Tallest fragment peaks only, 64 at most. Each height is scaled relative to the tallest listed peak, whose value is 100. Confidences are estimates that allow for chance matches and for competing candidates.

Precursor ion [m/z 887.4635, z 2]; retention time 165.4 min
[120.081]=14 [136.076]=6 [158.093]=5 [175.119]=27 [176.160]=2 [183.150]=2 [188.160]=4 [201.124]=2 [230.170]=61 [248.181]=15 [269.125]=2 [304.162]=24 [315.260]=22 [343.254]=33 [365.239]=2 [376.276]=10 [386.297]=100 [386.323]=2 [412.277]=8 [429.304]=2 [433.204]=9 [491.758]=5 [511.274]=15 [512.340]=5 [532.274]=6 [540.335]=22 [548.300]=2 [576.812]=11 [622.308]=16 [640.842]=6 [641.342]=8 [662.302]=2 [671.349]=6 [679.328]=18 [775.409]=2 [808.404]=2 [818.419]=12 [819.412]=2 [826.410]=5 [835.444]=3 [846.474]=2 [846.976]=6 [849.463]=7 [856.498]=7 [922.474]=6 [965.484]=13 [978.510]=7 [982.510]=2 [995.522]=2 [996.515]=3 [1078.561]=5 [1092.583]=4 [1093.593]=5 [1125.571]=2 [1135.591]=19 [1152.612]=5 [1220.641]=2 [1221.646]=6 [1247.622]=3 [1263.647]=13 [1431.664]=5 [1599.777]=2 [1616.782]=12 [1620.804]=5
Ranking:
  (+229.16)-LC(+47.98)QGLFFRVEER, 0.90
Formula: C75[13C]4H125N20[15N]O23S
Calculated monoisotopic mass: 1772.9082 Da
Precursor error: +2.4 ppm
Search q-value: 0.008
Protein: Hypoxia up-regulated protein 1 (HYOU1, Q9Y4L1)
Neutral mass: 1772.912 Da
Annotation: [(175.119, "y1"), (304.162, "y2"), (433.204, "y3"), (532.274, "y4"), (835.444, "y6"), (982.510, "y7"), (491.758, "y7^2+"), (548.300, "y8^2+"), (1152.612, "y9"), (576.812, "y9^2+"), (640.842, "y10^2+"), (1431.664, "y11"), (343.254, "b1"), (622.308, "b3"), (679.328, "b4"), (158.093, "y1-NH3"), (671.349, "y5-NH3"), (818.419, "y6-NH3"), (965.484, "y7-NH3"), (1078.561, "y8-NH3"), (1135.591, "y9-NH3"), (1263.647, "y10-NH3"), (662.302, "b4-NH3"), (315.260, "a1"), (120.081, "F immonium"), (230.170, "whole tag"), (641.342, "y10^2+ isotope")]

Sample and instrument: Origin (species): Homo sapiens. Recorded for this sample: material: lung tissue; clinical group: never-smoker lung adenocarcinoma without EGFR or ALK alteration; extract: tryptic peptides, high-pH reversed-phase fraction, global proteome; fraction: 8. Peptides were generated by digestion with trypsin. Spectra from Q Exactive, fragmentation method HCD.